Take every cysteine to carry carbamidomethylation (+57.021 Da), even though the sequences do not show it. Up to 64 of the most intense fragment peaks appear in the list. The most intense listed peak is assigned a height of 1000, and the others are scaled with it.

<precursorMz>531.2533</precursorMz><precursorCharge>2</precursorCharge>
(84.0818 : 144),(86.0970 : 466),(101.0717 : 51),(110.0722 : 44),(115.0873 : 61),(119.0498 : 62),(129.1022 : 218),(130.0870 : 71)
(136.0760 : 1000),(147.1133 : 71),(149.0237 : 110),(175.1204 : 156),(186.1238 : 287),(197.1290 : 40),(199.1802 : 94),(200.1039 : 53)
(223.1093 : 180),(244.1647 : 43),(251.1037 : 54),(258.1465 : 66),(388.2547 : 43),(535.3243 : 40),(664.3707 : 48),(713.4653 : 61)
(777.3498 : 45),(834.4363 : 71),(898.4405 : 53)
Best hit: YSM(ox)EFIQK
Probability: 0.99
Elemental formula: C48H72N10O15S
Calculated monoisotopic mass: 1060.4899 Da
Precursor mass error: +2.0 ppm
Backbone bonds with an ion: 6 of 7
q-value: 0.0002
What each peak is: 84.0818 is imm(K-NH3) | 86.0970 is imm(L/I) | 101.0717 is imm(Q) | 129.1022 is y1-H2O+ | 130.0870 is y1-NH3+ | 136.0760 is imm(Y) | 147.1133 is y1+ | 223.1093 is a2+ | 251.1037 is b2+ | 258.1465 is y2-NH3+ | 388.2547 is y3+ | 535.3243 is y4+ | 664.3707 is y5+ | 834.4363 is y7-CH4SO+ | 898.4405 is y7+

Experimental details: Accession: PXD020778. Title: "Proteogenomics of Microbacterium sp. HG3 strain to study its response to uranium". The sample was prepared from Microbacterium sp. Sample details: strain: HG3. Digest: trypsin. Data were collected on Q Exactive HF.